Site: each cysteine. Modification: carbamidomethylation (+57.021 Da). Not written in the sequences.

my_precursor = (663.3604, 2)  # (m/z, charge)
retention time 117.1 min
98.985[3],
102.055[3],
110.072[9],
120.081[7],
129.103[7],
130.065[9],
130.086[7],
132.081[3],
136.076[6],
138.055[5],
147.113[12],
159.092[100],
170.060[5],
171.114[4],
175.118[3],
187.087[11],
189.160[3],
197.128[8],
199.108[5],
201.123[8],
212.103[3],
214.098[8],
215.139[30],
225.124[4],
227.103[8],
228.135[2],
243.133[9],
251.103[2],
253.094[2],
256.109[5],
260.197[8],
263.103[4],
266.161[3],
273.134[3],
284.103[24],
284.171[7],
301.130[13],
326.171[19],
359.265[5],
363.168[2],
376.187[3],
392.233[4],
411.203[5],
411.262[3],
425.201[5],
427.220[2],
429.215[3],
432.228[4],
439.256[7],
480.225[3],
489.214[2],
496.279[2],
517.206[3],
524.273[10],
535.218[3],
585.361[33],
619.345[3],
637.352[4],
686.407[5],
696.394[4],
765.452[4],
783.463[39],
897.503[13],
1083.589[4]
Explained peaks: 147.113 = y1 +K, 260.197 = y2 +I, 359.265 = y3 +V, 585.361 = y5 +PE, 686.407 = y6 +T, 783.463 = y7 +P, 392.233 = y7++, 897.503 = y8 +N, 1083.589 = y9 +W, 243.133 = b2 +EL, 429.215 = b3 +W, 129.103 = y1-H2O, 130.086 = y1-NH3, 765.452 = y7-H2O, 225.124 = b2-H2O, 411.203 = b3-H2O, 102.055 = a1, 215.139 = a2, 171.114 = internal PT-CO, 199.108 = internal PT, 212.103 = internal NP, 227.103 = internal PE, 273.134 = internal WN-CO, 301.130 = internal WN, 326.171 = internal PEV, 425.201 = internal PTPE, 427.220 = internal TPEV, 439.256 = internal PEVI, 524.273 = internal PTPEV, 637.352 = internal PTPEVI, 159.092 = immonium W
Peptide: ELWNPTPEVIK, 0.99
Modifications: none
Chemical formula: C62H96N14O18
Cleavages seen: 8 of 10
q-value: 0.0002
Taxon: Caenorhabditis elegans

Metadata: Species in the dataset: Caenorhabditis elegans and Homo sapiens. Enzyme: trypsin. Instrument: Q Exactive HF; fragmentation: HCD.